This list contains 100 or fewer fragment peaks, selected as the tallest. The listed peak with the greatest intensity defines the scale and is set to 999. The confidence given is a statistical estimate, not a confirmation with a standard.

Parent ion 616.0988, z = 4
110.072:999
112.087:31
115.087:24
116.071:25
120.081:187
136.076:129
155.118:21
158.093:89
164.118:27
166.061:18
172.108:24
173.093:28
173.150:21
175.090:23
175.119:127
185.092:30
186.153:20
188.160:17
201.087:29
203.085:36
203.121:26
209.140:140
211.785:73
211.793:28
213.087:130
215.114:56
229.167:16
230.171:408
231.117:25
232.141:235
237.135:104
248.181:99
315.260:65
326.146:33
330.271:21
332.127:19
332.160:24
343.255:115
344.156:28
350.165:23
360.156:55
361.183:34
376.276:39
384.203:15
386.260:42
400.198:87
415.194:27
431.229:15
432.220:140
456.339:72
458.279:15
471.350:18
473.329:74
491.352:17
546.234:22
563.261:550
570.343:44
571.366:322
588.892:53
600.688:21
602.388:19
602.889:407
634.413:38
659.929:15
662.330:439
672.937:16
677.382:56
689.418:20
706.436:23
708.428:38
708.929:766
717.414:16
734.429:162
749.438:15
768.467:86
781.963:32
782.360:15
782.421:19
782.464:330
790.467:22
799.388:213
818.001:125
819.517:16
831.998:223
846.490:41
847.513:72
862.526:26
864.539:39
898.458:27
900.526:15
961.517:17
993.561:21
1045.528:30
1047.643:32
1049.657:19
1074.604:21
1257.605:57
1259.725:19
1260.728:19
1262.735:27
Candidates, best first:
#1 [TMT6plex]-LLDYIK[TMT6plex]PDFVHVMAEGR	0.99
Formula: C108[13C]8H183N25[15N]2O29S; Theoretical neutral mass: 2460.3605 Da; Error: +2.3 ppm; Backbone bonds with an ion: 15 of 16; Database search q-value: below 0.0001
Fragment assignments: 110.072 [imm H], 112.087 [imm R-NH3], 120.081 [imm F], 136.076 [imm Y], 158.093 [y1-NH3], 173.093 [internal AE-CO], 175.090 [internal MA-CO], 175.119 [y1], 185.092 [internal PD-CO], 201.087 [internal AE], 203.085 [internal MA], 203.121 [internal VM-CO], 209.140 [internal VH-CO], 213.087 [internal PD], 215.114 [y2-NH3], 230.171 [cleaved tag], 231.117 [internal VM], 232.141 [y2], 237.135 [internal VH], 315.260 [a1], 332.127 [internal MAE], 343.255 [b1], 344.156 [y3-NH3], 360.156 [internal PDF], 361.183 [y3], 384.203 [internal FVH], 400.198 [y7++], 415.194 [y4-NH3], 432.220 [y4], 456.339 [b2], 471.350 [internal IK[TMT6plex]], 546.234 [y5-NH3], 563.261 [y5], 570.343 [internal K[TMT6plex]PD], 571.366 [b3], 600.688 [b11+++], 602.889 [b6++], 634.413 [internal YIK[TMT6plex]], 662.330 [y6], 706.436 [a4], 708.929 [b8++], 717.414 [internal K[TMT6plex]PDF], 734.429 [b4], 749.438 [internal DYIK[TMT6plex]], 782.360 [y7-NH3], 782.464 [b9++], 799.388 [y7], 819.517 [a5], 831.998 [b10++], 847.513 [b5], 898.458 [y8], 900.526 [b11++], 1045.528 [y9], 1257.605 [y11]

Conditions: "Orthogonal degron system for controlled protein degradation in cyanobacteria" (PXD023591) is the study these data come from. organism=Synechococcus elongatus PCC 7942 = FACHB-805. Conditions of this sample: strain: PCC 7942; method: TMT labelling, nanoLC-MS/MS Q Exactive HF-X, HCD DDA; mixed conditions: uninduced, 2 h induced, 4 h induced degron system (3 replicates each). Enzyme used for proteolysis: trypsin.